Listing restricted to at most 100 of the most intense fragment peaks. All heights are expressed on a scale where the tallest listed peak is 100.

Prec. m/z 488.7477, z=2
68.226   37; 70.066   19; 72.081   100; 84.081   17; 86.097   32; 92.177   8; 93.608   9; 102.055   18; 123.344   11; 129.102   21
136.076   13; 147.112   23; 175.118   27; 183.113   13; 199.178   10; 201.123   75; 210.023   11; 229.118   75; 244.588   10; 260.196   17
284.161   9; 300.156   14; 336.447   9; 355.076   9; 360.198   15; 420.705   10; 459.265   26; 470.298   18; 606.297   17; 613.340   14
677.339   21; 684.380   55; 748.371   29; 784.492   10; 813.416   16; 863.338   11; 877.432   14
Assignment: VEAAM(ox)VNAR 0.99
Modifications: oxidation on M5
Precursor error: +0.1 ppm
Residues the ladder does not order: N7-A8
Fragment matches: 72.08 imm V; 102.06 imm E; 175.12 y1; 201.12 a2; 229.12 b2; 300.16 b3; 360.20 y3; 459.27 y4; 606.30 y5; 613.34 y6-CH4SO; 677.34 y6; 684.38 y7-CH4SO; 748.37 y7; 813.42 y8-CH4SO; 877.43 y8

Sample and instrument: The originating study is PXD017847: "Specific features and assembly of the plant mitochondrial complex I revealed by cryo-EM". Sample source (organism): Brassica oleracea var. botrytis. Structural study of plant mitochondrial complex I from cauliflower by cryo-electron microscopy, including the carbonic anhydrase domain and an assembly intermediate bound to GLDH. Shotgun proteomics of the purified complex I fraction was used to confirm its protein composition; a single run was deposited. Instrument used: Q Exactive.